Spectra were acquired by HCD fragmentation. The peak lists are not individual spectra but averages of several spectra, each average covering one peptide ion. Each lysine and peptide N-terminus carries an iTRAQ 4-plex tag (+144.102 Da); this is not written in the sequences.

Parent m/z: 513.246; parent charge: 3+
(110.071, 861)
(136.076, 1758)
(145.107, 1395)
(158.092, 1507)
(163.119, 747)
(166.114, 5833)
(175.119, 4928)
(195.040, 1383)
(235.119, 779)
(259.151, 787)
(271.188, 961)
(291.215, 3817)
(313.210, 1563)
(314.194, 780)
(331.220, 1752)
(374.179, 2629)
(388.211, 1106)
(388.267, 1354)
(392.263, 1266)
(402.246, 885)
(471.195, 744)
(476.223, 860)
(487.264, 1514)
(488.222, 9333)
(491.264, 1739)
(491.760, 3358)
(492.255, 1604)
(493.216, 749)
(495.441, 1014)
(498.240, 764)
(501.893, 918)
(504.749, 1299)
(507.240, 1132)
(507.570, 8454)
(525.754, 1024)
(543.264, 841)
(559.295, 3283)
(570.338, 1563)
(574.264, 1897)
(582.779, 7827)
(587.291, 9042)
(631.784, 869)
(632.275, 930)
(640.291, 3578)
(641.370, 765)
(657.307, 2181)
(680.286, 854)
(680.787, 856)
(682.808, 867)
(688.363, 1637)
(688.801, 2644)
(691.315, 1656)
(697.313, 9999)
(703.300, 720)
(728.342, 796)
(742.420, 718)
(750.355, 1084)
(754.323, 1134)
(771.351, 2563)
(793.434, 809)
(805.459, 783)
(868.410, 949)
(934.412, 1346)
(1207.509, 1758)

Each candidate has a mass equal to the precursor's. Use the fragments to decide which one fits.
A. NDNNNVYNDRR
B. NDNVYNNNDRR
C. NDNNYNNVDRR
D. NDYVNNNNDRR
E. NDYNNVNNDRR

Option B. Ion types: b and y; matched: 10 for A, 13 for B, 10 for C, 9 for D and 8 for E.

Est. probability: 0.99
Fragment matches:
ion	m/z
imm. Y	136.076
intact tag	145.107
y_1-NH3	158.092
y_2++	166.114
y_1	175.119
b_1	259.151
y_2-H2O	313.210
y_2-NH3	314.194
y_2	331.220
b_2	374.179
b_3-NH3	471.195
y_7++	476.223
b_3	488.222
prec-H2O+++	507.240
prec-NH3+++	507.570
y_8++	525.754
y_4-NH3	543.264
a_4	559.295
y_9-NH3++	574.264
y_9++	582.779
b_4	587.291
y_10-NH3++	631.784
y_10-NH3++ isotope	632.275
y_10++	640.291
y_5-NH3	657.307
b_5	750.355
y_6-NH3	771.351
y_7-NH3	934.412
b_9	1207.509